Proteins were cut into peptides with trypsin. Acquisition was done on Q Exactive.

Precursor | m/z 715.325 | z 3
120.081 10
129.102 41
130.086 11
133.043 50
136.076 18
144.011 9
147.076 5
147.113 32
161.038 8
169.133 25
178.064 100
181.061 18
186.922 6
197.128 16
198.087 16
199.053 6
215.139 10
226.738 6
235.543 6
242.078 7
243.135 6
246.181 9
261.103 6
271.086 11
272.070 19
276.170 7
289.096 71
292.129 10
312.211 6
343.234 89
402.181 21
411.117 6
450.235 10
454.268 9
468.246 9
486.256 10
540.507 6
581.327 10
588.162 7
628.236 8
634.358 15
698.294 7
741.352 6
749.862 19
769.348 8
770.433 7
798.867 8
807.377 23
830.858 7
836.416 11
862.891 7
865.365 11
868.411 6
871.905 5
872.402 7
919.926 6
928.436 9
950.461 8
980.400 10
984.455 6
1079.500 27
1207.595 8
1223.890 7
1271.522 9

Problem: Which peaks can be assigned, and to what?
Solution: [(147.113, "y1 +K"), (246.181, "y2 +V"), (343.234, "y3 +P"), (634.358, "y5 +YQ"), (836.416, "y7 +SD"), (950.461, "y8 +N"), (1079.500, "y9 +E"), (1207.595, "y10 +K"), (749.862, "y13^2+ +GSF"), (807.377, "y14^2+ +N[+0.9840]"), (871.905, "y15^2+ +E"), (928.436, "y16^2+ +L"), (289.096, "b2 +C[+57.0215]Q"), (402.181, "b3 +L"), (698.294, "b12^2+"), (129.102, "y1-H2O"), (130.086, "y1-NH3"), (454.268, "y4-NH3"), (741.352, "y13-NH3^2+"), (798.867, "y14-NH3^2+"), (862.891, "y15-H2O^2+"), (919.926, "y16-NH3^2+"), (271.086, "b2-H2O"), (272.070, "b2-NH3"), (628.236, "b5-H2O"), (133.043, "a1"), (261.103, "a2"), (169.133, "PV-CO internal"), (197.128, "PV internal"), (215.139, "LE-CO internal"), (243.135, "LE internal"), (276.170, "FK internal"), (292.129, "YQ internal"), (120.081, "F immonium"), (136.076, "Y immonium"), (872.402, "y15^2+ isotope")]

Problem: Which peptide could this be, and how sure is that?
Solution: C[+57.0215]QLEN[+0.9840]GSFKENSDYQPVK (almost certain, 99%)

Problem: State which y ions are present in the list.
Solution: y1, y2, y3, y5, y7, y8, y9, y10, y13, y14, y15 and y16.

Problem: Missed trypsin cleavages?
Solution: Number missed: 1, directly after K9.